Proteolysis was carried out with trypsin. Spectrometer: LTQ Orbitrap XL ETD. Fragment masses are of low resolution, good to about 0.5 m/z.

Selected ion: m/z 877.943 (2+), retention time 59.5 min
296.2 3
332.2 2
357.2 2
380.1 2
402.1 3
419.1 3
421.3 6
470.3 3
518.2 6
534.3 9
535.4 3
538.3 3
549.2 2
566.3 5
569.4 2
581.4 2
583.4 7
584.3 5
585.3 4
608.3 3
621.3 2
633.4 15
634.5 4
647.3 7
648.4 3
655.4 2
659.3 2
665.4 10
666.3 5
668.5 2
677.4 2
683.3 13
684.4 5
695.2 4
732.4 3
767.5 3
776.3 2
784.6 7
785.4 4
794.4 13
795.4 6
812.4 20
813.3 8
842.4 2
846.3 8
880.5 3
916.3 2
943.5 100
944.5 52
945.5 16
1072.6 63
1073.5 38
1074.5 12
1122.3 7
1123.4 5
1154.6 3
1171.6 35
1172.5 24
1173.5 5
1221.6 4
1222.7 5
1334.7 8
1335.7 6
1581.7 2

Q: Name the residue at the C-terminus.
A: R = arginine.

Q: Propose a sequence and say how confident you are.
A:
- GEFSYVEPNVVLM(ox)VR - 0.99

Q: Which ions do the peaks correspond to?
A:
mz,ion
534.3,y4
633.4,y5
732.4,y6
943.5,y8
1072.6,y9
1171.6,y10
683.3,b6
812.4,b7
1221.6,b11
1154.6,y10-NH3
566.3,b5-H2O
665.4,b6-H2O
794.4,b7-H2O
655.4,a6
535.4,y4 13C
634.5,y5 13C
684.4,b6 13C
795.4,b7-H2O 13C
813.3,b7 13C
944.5,y8 13C
1073.5,y9 13C
1172.5,y10 13C

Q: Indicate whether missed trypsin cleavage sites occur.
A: Missed cleavages: none.

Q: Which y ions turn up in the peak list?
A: y4, y5, y6, y8, y9 and y10.